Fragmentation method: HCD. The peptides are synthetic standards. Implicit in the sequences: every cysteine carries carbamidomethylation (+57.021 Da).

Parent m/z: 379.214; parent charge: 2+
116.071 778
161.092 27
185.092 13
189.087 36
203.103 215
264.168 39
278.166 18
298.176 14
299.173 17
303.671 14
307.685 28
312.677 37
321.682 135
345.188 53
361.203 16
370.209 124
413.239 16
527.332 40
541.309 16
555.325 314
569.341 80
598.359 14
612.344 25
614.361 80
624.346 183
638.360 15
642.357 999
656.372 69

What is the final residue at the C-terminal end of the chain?
Proline (P)

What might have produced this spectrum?
1. TSRPLSP, 99%

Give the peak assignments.
mz,ion
116.071,y1
161.092,a2
185.092,y2-H2O
189.087,b2
203.103,y2
278.166,b5++
298.176,y3-H2O
312.677,b6-H2O++
321.682,b6++
345.188,b3
370.209,prec-H2O++
413.239,y4
527.332,a5
555.325,b5
569.341,y5
614.361,a6
624.346,b6-H2O
638.360,y6-H2O
642.357,b6
656.372,y6

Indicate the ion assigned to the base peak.
Ion b6 is the peak at m/z 642.357: the first 6 residues (TSRPLS), charge 1+.